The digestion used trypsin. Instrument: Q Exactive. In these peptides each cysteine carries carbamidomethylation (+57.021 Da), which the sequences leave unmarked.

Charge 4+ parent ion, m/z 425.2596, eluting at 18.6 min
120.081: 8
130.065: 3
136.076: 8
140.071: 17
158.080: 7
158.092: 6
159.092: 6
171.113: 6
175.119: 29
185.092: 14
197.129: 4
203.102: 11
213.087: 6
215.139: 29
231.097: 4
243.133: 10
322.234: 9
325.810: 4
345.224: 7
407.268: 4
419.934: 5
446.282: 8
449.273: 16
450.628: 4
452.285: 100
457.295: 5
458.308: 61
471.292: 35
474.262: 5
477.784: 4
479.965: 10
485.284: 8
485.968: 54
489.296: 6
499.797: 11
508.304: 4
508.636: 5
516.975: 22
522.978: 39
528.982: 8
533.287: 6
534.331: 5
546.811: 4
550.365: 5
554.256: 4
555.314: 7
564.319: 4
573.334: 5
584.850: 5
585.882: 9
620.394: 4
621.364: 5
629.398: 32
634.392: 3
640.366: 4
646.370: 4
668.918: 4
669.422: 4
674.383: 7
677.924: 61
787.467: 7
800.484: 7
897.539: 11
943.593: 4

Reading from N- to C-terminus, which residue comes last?
R (arginine).

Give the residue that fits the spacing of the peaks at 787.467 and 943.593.
The difference is 156.126, which corresponds to lysine (K) with dimethylation, residue mass 156.126.

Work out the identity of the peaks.
158.092 -> y1-NH3 | 171.113 -> internal IG | 175.119 -> y1 | 185.092 -> internal PS | 203.102 -> internal ET-CO | 213.087 -> internal ET-H2O | 215.139 -> a2 | 231.097 -> internal ET | 243.133 -> b2 | 345.224 -> y3 | 419.934 -> y11^3 | 452.285 -> y12^3 | 458.308 -> y4 | 485.968 -> y13^3 | 508.636 -> b14^3 | 528.982 -> y14^3 | 550.365 -> y9^2 | 573.334 -> y5 | 585.882 -> y10^2 | 620.394 -> y11-H2O^2 | 629.398 -> y11^2 | 668.918 -> y12-H2O^2 | 669.422 -> y12-H2O^2 isotope | 674.383 -> y6 | 677.924 -> y12^2 | 787.467 -> y7 | 943.593 -> y8

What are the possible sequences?
1) LETPSAK(me2)K(me2)LTDIGIR, 0.90